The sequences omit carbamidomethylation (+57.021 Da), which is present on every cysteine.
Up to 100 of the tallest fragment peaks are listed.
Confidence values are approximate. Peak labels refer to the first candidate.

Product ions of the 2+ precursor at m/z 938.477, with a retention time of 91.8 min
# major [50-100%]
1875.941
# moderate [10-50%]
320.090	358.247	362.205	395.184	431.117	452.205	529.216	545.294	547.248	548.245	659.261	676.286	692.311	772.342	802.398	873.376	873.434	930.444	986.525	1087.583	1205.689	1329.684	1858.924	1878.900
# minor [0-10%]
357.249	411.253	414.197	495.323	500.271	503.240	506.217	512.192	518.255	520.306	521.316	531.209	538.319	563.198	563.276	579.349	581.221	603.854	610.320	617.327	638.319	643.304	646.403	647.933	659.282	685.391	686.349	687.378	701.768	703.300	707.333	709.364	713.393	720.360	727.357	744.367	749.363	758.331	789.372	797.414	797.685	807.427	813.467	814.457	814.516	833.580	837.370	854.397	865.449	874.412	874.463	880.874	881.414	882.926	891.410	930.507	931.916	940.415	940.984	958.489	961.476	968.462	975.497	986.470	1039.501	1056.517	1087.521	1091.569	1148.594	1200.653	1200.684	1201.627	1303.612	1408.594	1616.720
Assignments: 357.249 [y3 +LPK], 687.378 [y6 +CGL], 802.398 [y7 +D], 873.434 [y8 +A], 986.525 [y9 +L], 1087.583 [y10 +T], 1200.653 [y11 +L], 548.245 [b5], 676.286 [b6 +Q], 789.372 [b7 +L], 659.261 [b6-17], 772.342 [b7-17], 873.376 [b8-17], 986.470 [b9-17], 1056.517 [b10-18], 1875.941 [parent], 414.197 [internal GDQL]
Interpretation: FLDGDQLTLADCGLLPK [99%]
Modifications: only the fixed ones
Formula: C83H134N20O27S
Calculated monoisotopic mass: 1874.9448 Da
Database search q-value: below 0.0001
From protein: Chloride intracellular channel protein 3 (CLIC3, A6QL90)
Protein's organism: Bos taurus
Order not fixed by the main ion series: F1-D5, C12-L14, L15-K17

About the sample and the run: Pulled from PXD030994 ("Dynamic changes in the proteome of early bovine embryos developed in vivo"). Sample source (organism): Bos taurus. Sample details: strain: Holstein (donor dams); material: pooled embryos; setting: developed in vivo; time: blastocyst. Protease for the digest: trypsin. Spectra from timsTOF Pro.